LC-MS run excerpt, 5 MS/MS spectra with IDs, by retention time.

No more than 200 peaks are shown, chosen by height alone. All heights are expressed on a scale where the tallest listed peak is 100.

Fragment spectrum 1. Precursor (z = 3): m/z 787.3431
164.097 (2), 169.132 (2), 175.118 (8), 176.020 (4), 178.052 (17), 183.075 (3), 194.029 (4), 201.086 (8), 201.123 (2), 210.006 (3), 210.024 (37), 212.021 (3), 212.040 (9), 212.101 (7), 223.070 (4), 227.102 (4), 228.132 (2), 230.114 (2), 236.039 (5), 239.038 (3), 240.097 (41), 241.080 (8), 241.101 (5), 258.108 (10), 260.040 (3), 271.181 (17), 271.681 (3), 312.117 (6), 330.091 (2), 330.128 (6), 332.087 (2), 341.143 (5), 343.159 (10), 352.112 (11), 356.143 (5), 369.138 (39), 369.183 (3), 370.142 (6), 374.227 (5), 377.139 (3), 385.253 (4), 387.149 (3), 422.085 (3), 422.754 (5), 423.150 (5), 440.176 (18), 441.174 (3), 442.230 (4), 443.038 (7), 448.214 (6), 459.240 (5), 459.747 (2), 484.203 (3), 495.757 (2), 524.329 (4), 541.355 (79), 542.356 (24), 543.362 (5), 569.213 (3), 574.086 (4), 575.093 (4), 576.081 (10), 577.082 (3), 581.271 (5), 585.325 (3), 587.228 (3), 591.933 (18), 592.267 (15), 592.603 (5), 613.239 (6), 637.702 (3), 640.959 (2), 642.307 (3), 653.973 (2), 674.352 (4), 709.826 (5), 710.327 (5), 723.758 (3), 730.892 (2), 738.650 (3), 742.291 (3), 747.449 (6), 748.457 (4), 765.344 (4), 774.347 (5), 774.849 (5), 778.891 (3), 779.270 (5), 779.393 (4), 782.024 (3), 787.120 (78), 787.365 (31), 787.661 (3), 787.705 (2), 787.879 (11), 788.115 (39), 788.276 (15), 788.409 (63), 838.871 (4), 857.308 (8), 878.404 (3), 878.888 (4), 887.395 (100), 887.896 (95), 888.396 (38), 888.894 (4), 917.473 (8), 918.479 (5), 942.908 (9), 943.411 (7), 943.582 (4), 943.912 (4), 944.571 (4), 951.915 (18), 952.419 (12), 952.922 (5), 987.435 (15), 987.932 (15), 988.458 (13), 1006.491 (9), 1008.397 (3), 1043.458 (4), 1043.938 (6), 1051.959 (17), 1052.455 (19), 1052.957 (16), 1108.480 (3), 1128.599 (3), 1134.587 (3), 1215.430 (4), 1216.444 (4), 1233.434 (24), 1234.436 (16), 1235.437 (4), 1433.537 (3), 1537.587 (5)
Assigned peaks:
y1 175.12
y4 541.36
y4(2+) 271.18
y8 917.47
y8(2+) 459.24
y10(2+) 581.27
y12(2+) 709.83
y13(2+) 774.35
y14(2+) 838.87
y15(2+) 887.40
y16(2+) 951.92
y17(2+) 987.44
y18(2+) 1051.96
b2 258.11
b3 387.15
b5 587.23
y4-17 524.33
y13-18(2+) 765.34
y15-17(2+) 878.89
y16-18(2+) 942.91
b2-18 240.10
b2-17 241.08
b3-18 369.14
b4-18 440.18
b5-18 569.21
a2 230.11
int EA-18 183.08
int EA 201.09
int EP 227.10
int EAE-18 312.12
int EAE 330.13
int EPE 356.14
int PEEQ 484.20
int PEEQE 613.24
int PEEQEE 742.29
b2-18 M+1 241.10
y4(2+) M+1 271.68
b3-18 M+1 370.14
y4 M+1 542.36
y4 M+2 543.36
y12(2+) M+1 710.33
y13(2+) M+1 774.85
y15(2+) M+1 887.90
y15(2+) M+2 888.40
y15(2+) M+3 888.89
y8 M+1 918.48
y16-18(2+) M+1 943.41
y16-18(2+) M+2 943.91
y16(2+) M+1 952.42
y16(2+) M+2 952.92
y17(2+) M+1 987.93
y18(2+) M+1 1052.46
y18(2+) M+2 1052.96
Match: EQEAEPEEQEEDSSSDPRLR - 99%
Calculated monoisotopic mass: 2359.0048 Da | Precursor mass error: +1.1 ppm | Cleavages seen: 11 of 19 | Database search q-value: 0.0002

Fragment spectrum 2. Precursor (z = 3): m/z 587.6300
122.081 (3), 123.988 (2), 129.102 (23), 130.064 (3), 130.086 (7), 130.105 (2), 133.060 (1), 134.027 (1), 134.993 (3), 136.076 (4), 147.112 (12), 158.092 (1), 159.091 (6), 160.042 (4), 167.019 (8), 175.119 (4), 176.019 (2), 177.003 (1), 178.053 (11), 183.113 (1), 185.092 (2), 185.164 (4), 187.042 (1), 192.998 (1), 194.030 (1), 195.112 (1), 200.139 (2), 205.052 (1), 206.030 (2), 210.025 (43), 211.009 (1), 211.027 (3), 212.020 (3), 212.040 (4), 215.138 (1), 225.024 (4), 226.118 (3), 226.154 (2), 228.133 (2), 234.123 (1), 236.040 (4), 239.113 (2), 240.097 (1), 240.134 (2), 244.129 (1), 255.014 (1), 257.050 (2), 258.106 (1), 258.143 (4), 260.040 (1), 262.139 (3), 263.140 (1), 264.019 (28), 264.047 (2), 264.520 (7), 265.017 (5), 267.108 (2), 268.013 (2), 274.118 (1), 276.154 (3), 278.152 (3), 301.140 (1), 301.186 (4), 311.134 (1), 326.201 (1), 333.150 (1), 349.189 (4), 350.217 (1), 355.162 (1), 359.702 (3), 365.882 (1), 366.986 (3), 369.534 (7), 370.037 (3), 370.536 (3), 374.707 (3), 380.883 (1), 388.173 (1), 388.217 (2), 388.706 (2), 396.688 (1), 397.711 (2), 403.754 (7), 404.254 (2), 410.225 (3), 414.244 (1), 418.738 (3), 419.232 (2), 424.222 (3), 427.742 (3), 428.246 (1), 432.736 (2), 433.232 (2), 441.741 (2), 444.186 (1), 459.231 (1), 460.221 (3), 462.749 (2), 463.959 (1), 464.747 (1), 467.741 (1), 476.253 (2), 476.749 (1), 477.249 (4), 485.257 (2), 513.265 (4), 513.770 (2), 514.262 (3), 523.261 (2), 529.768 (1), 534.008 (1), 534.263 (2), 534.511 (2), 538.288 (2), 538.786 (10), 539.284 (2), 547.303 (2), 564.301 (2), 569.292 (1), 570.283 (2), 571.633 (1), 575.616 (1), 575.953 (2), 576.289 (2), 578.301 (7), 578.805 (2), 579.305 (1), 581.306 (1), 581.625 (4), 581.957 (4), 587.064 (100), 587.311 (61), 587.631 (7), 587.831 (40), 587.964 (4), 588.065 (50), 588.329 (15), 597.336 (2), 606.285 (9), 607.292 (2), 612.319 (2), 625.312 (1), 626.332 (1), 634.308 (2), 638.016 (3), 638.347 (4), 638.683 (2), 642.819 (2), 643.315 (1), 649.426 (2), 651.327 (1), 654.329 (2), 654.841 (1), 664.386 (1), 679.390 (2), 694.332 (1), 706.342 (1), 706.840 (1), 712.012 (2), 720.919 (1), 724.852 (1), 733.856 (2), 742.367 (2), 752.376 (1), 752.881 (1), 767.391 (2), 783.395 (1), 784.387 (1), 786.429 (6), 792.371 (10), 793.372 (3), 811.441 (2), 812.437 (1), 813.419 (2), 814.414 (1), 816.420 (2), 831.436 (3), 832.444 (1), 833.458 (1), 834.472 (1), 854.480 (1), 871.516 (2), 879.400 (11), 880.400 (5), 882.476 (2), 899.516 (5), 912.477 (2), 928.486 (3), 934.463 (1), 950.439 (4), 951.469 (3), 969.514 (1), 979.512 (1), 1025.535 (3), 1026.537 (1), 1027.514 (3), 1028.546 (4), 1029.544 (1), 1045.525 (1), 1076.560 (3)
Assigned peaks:
y1 147.11
y2 278.15
y3 349.19
y4 477.25
y5 606.29
y6 792.37
y6(2+) 396.69
y7 879.40
y8 950.44
y13(2+) 752.38
y14(2+) 816.42
b2 258.14
b3 414.24
b7 811.44
b8 882.48
b8(2+) 441.74
b9 969.51
b9(2+) 485.26
b10(2+) 578.30
b11(2+) 642.82
b13(2+) 742.37
y1-18 129.10
y1-17 130.09
y4-17 460.22
y6-17(2+) 388.17
b2-18 240.13
b6-18 679.39
b7-17(2+) 397.71
b8-18(2+) 432.74
b8-17(2+) 433.23
b9-18(2+) 476.25
b10-18(2+) 569.29
b11-17(2+) 634.31
b13-17(2+) 733.86
a8 854.48
parent-18(3+) 581.63
parent(3+) 587.63
int WEQ 444.19
W immonium 159.09
y1-18 M+1 130.11
b10(2+) M+1 578.81
b10(2+) M+2 579.31
parent-18(3+) M+1 581.96
parent(3+) M+1 587.96
y5 M+1 607.29
b11(2+) M+1 643.32
y13(2+) M+1 752.88
y6 M+1 793.37
y7 M+1 880.40
Match: EKRVPSNASWEQAMK - 99%
Calculated monoisotopic mass: 1759.8676 Da | Precursor mass error: +0.4 ppm | Cleavages seen: 11 of 14 | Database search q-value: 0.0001

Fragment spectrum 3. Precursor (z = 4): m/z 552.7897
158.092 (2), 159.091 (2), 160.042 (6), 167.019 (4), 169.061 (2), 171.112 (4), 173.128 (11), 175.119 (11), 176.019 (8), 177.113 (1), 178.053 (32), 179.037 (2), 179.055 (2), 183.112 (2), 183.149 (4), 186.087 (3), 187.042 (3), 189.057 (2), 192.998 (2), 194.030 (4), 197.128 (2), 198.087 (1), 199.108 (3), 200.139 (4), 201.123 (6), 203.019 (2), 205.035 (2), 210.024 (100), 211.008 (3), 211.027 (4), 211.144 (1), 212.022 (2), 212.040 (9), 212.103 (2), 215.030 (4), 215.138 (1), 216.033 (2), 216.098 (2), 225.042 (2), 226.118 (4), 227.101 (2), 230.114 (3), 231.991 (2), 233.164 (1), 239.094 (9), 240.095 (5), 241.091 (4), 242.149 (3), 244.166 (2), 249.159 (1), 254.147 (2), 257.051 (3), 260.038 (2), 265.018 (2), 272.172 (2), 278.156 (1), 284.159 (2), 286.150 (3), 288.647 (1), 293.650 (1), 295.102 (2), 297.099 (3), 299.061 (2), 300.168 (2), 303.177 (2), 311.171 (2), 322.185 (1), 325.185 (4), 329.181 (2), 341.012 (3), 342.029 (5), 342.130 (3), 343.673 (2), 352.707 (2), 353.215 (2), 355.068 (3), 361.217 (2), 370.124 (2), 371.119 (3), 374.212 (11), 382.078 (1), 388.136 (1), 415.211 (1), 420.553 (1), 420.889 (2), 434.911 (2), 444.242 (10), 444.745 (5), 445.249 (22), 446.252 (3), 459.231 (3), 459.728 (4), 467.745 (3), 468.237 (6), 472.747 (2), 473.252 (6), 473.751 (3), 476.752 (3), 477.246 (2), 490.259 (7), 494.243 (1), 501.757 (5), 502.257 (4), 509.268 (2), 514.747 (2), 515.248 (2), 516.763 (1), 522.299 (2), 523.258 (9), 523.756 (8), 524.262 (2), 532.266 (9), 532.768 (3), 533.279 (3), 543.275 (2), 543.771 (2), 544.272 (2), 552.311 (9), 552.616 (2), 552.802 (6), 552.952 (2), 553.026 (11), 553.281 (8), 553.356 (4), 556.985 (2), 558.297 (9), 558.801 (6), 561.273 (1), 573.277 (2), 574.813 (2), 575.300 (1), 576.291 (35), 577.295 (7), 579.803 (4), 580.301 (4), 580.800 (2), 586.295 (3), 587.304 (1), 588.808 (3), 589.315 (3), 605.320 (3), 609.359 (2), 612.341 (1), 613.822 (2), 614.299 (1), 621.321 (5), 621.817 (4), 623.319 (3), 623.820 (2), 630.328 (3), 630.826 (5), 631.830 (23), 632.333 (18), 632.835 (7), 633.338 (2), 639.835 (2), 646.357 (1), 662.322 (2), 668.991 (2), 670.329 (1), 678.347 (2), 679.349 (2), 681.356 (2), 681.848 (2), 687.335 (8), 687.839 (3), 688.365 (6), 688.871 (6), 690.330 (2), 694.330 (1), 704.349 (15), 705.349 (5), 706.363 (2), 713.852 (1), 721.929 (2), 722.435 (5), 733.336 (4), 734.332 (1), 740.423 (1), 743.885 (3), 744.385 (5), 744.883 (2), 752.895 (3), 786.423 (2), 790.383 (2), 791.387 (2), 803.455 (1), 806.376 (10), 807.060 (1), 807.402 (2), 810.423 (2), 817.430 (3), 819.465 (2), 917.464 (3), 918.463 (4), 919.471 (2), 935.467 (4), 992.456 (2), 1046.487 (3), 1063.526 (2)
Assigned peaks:
y1 175.12
y2 303.18
y3 374.21
y4 445.25
y5 576.29
y5(2+) 288.65
y6 704.35
y7 817.43
y9(2+) 516.76
b2 230.11
b8 935.47
b8(2+) 468.24
b9 1063.53
b9(2+) 532.27
b10(2+) 588.81
b13(2+) 752.90
y1-17 158.09
y2-17 286.15
b2-18 212.10
b3-18 325.19
b5-18 533.28
b6-17 662.32
b7-17 790.38
b8-18 917.46
b8-18(2+) 459.23
b8-17(2+) 459.73
b9-18(2+) 523.26
b10-18(2+) 579.80
b11-18(2+) 630.33
b13-18(2+) 743.89
b13-17(2+) 744.39
int LTN-18 311.17
int IAH 322.19
int LTN 329.18
y4 M+1 446.25
b9-18(2+) M+1 523.76
b9-18(2+) M+2 524.26
b9(2+) M+1 532.77
y5 M+1 577.30
b10-18(2+) M+1 580.30
b10-18(2+) M+2 580.80
b10(2+) M+1 589.32
y6 M+1 705.35
b13-17(2+) M+1 744.88
b7-17 M+1 791.39
Match: QTIAHQQQQLTNLQMAAQR - 99%
Calculated monoisotopic mass: 2207.1229 Da | Precursor mass error: +3.1 ppm | Cleavages seen: 11 of 18 | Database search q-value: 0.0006

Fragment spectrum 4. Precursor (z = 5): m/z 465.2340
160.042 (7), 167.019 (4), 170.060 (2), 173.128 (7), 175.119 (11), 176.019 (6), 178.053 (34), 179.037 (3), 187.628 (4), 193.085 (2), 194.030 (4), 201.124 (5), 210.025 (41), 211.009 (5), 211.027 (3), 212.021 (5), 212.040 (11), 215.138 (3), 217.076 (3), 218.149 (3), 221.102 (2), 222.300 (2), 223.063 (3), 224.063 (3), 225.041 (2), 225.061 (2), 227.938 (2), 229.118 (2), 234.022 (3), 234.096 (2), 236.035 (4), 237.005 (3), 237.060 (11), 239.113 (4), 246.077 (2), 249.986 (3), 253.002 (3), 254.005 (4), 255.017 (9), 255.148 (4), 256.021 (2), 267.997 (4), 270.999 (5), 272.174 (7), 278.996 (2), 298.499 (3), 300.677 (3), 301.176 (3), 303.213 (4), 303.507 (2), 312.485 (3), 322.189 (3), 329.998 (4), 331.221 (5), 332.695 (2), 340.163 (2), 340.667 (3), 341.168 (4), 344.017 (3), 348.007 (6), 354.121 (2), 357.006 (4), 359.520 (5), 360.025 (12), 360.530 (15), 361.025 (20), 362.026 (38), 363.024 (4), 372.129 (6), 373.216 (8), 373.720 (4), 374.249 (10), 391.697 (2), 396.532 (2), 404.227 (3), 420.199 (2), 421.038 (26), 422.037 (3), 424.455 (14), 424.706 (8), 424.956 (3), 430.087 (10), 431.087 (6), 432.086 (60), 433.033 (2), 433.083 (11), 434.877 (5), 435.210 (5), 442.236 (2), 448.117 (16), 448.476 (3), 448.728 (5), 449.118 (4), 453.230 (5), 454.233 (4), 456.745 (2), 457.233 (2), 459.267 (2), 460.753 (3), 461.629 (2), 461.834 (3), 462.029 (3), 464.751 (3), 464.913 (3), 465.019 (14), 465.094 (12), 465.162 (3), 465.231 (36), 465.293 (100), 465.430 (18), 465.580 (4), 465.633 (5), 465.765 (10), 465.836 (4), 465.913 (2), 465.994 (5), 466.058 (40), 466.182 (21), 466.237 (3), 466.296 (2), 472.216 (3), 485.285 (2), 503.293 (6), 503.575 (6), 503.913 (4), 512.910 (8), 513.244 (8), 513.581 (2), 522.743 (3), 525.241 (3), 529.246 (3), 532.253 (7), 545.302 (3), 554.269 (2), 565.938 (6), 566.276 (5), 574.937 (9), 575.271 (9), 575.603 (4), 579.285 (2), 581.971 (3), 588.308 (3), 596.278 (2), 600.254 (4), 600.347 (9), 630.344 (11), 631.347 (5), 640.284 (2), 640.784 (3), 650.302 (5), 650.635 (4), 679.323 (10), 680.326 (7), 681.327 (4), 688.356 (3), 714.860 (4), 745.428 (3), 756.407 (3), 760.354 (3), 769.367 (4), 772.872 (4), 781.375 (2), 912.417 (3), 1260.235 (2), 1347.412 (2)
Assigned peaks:
y1 175.12
y2 303.21
y3 374.25
y3(2+) 187.63
y4 503.29
y5 600.35
y5(2+) 300.68
b4 532.25
b6 760.35
b9(3+) 396.53
b10(3+) 434.88
b12(3+) 512.91
b13(3+) 574.94
b15(3+) 650.30
y4-18 485.29
parent-18(5+) 461.63
parent(5+) 465.23
b10(3+) M+1 435.21
parent-18(5+) M+1 461.83
parent(5+) M+1 465.43
parent(5+) M+2 465.63
parent(5+) M+3 465.84
b12(3+) M+1 513.24
b12(3+) M+2 513.58
b13(3+) M+1 575.27
b13(3+) M+2 575.60
b15(3+) M+1 650.64
Match: RPYDLDRRDDAYWPEAKR - 90%
Calculated monoisotopic mass: 2321.1301 Da | Precursor mass error: +1.5 ppm | Cleavages seen: 10 of 17 | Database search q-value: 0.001

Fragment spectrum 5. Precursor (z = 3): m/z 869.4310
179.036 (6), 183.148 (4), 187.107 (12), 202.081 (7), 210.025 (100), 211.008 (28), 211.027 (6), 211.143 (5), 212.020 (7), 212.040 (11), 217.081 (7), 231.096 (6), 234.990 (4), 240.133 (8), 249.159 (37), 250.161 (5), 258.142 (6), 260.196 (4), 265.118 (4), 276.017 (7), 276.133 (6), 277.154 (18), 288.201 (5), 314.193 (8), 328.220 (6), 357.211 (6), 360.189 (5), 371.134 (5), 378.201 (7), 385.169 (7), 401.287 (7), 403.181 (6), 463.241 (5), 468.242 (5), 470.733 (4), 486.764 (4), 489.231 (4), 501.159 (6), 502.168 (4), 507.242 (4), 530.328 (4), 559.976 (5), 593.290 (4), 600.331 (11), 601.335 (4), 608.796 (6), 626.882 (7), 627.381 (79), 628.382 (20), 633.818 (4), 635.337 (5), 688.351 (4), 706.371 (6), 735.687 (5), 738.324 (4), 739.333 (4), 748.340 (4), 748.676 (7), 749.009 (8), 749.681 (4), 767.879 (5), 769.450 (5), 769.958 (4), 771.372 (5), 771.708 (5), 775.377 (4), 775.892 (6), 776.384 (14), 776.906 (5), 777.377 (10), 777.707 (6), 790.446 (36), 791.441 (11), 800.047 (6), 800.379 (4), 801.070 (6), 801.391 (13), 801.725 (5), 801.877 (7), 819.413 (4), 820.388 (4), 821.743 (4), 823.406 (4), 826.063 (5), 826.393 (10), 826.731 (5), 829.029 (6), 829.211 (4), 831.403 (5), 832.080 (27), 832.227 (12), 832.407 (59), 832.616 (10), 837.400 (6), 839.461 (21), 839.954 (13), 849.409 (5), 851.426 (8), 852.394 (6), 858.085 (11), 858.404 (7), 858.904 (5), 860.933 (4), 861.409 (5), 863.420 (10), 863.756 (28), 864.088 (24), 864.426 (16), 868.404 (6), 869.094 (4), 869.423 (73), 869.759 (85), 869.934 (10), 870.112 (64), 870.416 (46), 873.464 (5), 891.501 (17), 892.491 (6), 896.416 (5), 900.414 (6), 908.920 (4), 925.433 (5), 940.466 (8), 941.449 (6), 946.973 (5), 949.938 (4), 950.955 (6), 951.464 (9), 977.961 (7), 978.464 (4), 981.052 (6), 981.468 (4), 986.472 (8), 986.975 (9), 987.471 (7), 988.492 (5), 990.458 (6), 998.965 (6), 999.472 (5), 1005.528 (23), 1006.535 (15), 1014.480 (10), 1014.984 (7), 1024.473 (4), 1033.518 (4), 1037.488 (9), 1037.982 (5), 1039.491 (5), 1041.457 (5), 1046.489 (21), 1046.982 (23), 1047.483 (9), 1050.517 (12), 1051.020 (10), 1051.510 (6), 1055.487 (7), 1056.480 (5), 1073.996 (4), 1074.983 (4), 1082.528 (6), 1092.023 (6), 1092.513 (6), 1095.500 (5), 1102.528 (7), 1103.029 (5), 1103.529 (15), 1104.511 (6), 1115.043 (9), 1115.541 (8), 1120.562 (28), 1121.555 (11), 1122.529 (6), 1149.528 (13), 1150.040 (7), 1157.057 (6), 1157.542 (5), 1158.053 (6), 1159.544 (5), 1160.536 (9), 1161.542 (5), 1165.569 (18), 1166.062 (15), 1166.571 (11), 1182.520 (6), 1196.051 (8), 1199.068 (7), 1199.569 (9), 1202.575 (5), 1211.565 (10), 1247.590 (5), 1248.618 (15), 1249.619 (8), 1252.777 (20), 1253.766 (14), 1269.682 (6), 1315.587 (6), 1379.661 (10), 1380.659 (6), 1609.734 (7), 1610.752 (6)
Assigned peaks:
y2 288.20
y3 401.29
y4 530.33
y5 627.38
y5(2+) 314.19
y6 790.45
y7 891.50
y8 1005.53
y9 1120.56
y10 1248.62
y11 1379.66
y13 1609.73
y15(2+) 950.96
y16(2+) 986.47
y17(2+) 1050.52
y18(2+) 1115.04
y19(2+) 1165.57
y19(3+) 777.38
b2 277.15
b3 378.20
b4 507.24
b5 635.34
b6 706.37
b13(2+) 801.39
b14(2+) 858.40
b15(2+) 908.92
b16(2+) 990.46
y7-18 873.46
y8-17 988.49
y9-18 1102.53
y9-17 1103.53
y16-17(2+) 977.96
y19-17(2+) 1157.06
b3-18 360.19
b4-18 489.23
b6-18 688.35
b7-18 851.43
b7-17 852.39
b14-18(2+) 849.41
b15-17(2+) 900.41
a2 249.16
parent-18(3+) 863.42
parent-17(3+) 863.76
a2 M+1 250.16
y5 M+1 628.38
y19(3+) M+1 777.71
b14(2+) M+1 858.90
parent-17(3+) M+1 864.09
parent-17(3+) M+2 864.43
y15(2+) M+1 951.46
y16-17(2+) M+1 978.46
y16(2+) M+1 986.98
y16(2+) M+2 987.47
y8 M+1 1006.54
y17(2+) M+1 1051.02
y18(2+) M+1 1115.54
y9 M+1 1121.56
y19(2+) M+1 1166.06
y19(2+) M+2 1166.57
y10 M+1 1249.62
y11 M+1 1380.66
Match: LYTEKAYKTEMQDNTYPEILR - 99%
Calculated monoisotopic mass: 2605.2734 Da | Precursor mass error: -0.9 ppm | Cleavages seen: 16 of 20 | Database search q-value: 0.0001

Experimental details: Species listed for the study: Homo sapiens and Mus musculus. Proteins were cut into peptides with trypsin. The experiment used Q Exactive as its mass spectrometer.